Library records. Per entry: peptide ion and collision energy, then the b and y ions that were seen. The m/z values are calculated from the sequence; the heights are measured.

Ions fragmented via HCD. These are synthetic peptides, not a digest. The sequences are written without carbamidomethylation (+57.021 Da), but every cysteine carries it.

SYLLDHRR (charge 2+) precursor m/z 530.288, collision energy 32
175.119 ... 1000 (y1)
251.103 ... 718 (b2)
468.279 ... 493 (y3)
364.187 ... 423 (b3)
885.458 ... 211 (b7)
405.241 ... 169 (y6(2+))
696.390 ... 127 (y5)
348.699 ... 113 (y5(2+))
583.306 ... 99 (y4)
592.298 ... 99 (b5)
292.157 ... 85 (y4(2+))
729.357 ... 85 (b6)
477.271 ... 70 (b4)
486.772 ... 70 (y7(2+))
809.474 ... 70 (y6)
443.233 ... 28 (b7(2+))

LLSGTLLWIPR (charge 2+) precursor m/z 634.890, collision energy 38
1042.604 ... 1000 (y9)
272.172 ... 470 (y2)
571.335 ... 360 (y4)
684.419 ... 320 (y5)
955.572 ... 290 (y8)
227.175 ... 280 (b2)
175.119 ... 270 (y1)
797.503 ... 230 (y6)
385.256 ... 180 (y3)
898.551 ... 130 (y7)
472.277 ... 50 (b5)
1155.688 ... 40 (y10)

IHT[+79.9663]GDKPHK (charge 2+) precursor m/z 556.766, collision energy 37
251.150 ... 1000 (b2)
381.224 ... 410 (y3)
681.368 ... 230 (y6)
500.224 ... 220 (y8(2+))
509.319 ... 170 (y4)
284.172 ... 160 (y2)
147.113 ... 80 (y1)
604.213 ... 50 (b5)
432.164 ... 30 (b3)
483.713 ... 30 (b8(2+))
862.382 ... 30 (y7)

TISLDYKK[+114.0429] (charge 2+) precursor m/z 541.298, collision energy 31
867.457 ... 1000 (y6)
215.139 ... 220 (b2)
667.341 ... 190 (y4)
389.251 ... 130 (y2)
552.314 ... 130 (y3)
780.425 ... 110 (y5)
302.171 ... 60 (b3)
980.541 ... 10 (y7)

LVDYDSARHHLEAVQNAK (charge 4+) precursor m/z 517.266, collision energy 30
618.634 ... 1000 (y16(3+))
651.657 ... 400 (y17(3+))
580.292 ... 190 (y15(3+))
788.403 ... 170 (y14(2+))
759.400 ... 140 (y7)
147.113 ... 100 (y1)
505.275 ... 100 (y9(2+))
213.160 ... 90 (b2)
630.357 ... 80 (y6)
730.889 ... 80 (y13(2+))
869.935 ... 80 (y15(2+))
927.448 ... 80 (y16(2+))
872.484 ... 70 (y8)
487.595 ... 60 (y13(3+))
332.193 ... 40 (y3)
597.786 ... 40 (b10(2+))
218.150 ... 30 (y2)
460.251 ... 30 (y4)
559.320 ... 30 (y5)
687.373 ... 30 (y12(2+))
328.187 ... 20 (b3)
651.855 ... 20 (y11(2+))
654.328 ... 20 (b11(2+))
491.250 ... 10 (b4)
573.804 ... 10 (y10(2+))

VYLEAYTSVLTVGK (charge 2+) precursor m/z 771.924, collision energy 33
263.139 ... 1000 (b2)
1038.583 ... 300 (y10)
404.250 ... 260 (y4)
967.546 ... 260 (y9)
804.483 ... 250 (y8)
204.134 ... 220 (y2)
1167.626 ... 210 (y11)
517.334 ... 190 (y5)
376.223 ... 170 (b3)
1280.710 ... 160 (y12)
703.435 ... 150 (y7)
303.203 ... 120 (y3)
616.403 ... 70 (y6)
505.266 ... 60 (b4)
147.113 ... 40 (y1)
484.277 ... 40 (y9(2+))
576.303 ... 40 (b5)
739.366 ... 10 (b6)
1443.773 ... 10 (y13)

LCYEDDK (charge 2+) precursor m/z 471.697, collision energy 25
669.273 ... 1000 (y5)
829.303 ... 540 (y6)
274.122 ... 410 (b2)
262.140 ... 210 (y2)
415.155 ... 140 (y6(2+))
147.113 ... 120 (y1)
506.209 ... 120 (y4)
377.167 ... 70 (y3)
681.255 ... 30 (b5)
437.185 ... 20 (b3)
566.228 ... 10 (b4)

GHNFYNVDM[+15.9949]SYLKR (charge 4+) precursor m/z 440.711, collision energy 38
309.131 ... 1000 (b3)
195.088 ... 900 (b2)
175.119 ... 780 (y1)
666.393 ... 610 (y5)
456.199 ... 520 (b4)
416.298 ... 330 (y3)
579.361 ... 330 (y4)
303.214 ... 220 (y2)
464.731 ... 180 (y7(2+))
407.218 ... 140 (y6(2+))
310.135 ... 120 (b5(2+))
333.700 ... 80 (y5(2+))
928.456 ... 80 (y7)
619.262 ... 70 (b5)
813.429 ... 70 (y6)
514.266 ... 40 (y8(2+))
733.305 ... 40 (b6)
290.184 ... 30 (y4(2+))
367.156 ... 20 (b6(2+))

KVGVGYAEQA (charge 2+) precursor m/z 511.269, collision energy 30
804.425 ... 1000 (b8)
675.382 ... 860 (b7)
604.345 ... 590 (b6)
218.114 ... 380 (y2)
384.261 ... 220 (b4)
402.716 ... 130 (b8(2+))
338.195 ... 110 (b7(2+))
932.484 ... 110 (b9)
441.282 ... 90 (b5)
228.171 ... 60 (b2)
285.192 ... 40 (b3)
347.156 ... 40 (y3)
418.193 ... 30 (y4)
302.676 ... 20 (b6(2+))
466.745 ... 20 (b9(2+))